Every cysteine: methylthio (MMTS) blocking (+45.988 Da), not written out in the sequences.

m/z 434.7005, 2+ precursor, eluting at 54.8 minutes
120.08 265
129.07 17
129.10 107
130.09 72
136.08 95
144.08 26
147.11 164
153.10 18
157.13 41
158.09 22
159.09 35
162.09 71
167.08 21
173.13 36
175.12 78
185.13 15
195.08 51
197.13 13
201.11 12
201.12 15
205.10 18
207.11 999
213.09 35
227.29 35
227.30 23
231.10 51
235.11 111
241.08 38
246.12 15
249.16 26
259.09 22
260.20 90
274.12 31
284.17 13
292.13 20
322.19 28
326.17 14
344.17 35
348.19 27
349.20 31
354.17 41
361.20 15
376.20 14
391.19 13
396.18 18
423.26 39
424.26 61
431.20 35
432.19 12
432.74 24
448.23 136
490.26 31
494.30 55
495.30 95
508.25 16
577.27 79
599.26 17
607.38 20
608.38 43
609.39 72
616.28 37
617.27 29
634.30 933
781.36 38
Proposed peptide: SFGESWR
Reliability: very high, 99%
Mods: none | Formula: C39H53N11O12 | Monoisotopic mass: 867.3875 Da | Error: -1.2 ppm | Cleavages seen: 6 of 6 | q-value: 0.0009 | Order taken from the database: none
Peak identities:
175.12 → y1
361.20 → y2
448.23 → y3
577.27 → y4
634.30 → y5
781.36 → y6
391.19 → y6^2
235.11 → b2
292.13 → b3
158.09 → y1-17
344.17 → y2-17
431.20 → y3-17
616.28 → y5-18
617.27 → y5-17
274.12 → b3-18
207.11 → a2
205.10 → int. FG
120.08 → F immonium
159.09 → W immonium

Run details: Sample: Arabidopsis thaliana. Sample details: strain: Col-0; material: seedlings, 7-day-old; extract: streptavidin pull-down of biotinylated proteins, on-bead trypsin digest. The peptides come from proteins digested with trypsin. Instrument used: Orbitrap Exploris 480. Fragmentation used: HCD.